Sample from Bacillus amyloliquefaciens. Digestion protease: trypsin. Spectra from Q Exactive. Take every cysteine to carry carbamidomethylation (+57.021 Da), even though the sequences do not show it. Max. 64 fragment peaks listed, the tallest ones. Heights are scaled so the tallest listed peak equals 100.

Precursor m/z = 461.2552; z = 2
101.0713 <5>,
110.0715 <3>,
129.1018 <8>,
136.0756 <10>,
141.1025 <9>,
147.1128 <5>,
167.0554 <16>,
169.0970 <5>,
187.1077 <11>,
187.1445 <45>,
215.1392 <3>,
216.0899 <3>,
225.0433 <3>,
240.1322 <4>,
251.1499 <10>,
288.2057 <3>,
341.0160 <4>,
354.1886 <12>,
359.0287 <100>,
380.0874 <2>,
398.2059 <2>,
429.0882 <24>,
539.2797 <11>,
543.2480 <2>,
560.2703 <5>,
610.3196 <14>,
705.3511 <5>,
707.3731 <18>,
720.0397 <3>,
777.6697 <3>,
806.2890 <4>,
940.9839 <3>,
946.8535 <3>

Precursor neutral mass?
Applying (m/z − 1.00728) × 2 yields 920.496 Da.

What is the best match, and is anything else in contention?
{"TLPAAGTYK": 0.98}

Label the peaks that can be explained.
129.1018	y1-H2O
136.0756	immonium Y
147.1128	y1
187.1445	a2
215.1392	b2
240.1322	int(PAA)
354.1886	y7 2+
398.2059	int(PAAGT)
539.2797	y5
610.3196	y6
707.3731	y7

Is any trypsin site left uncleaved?
There are none.

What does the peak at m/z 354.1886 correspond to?
m/z 354.1886 is identified as y7 2+, representing the last 7 residues (PAAGTYK), charge 2+.

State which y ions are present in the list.
y1, y5, y6 and y7.

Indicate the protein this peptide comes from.
Biofilm hydrophobic layer component (BKP66_10315, A0AAP7N9X4), residues 135 to 143; number of other genes with the same peptide: 1.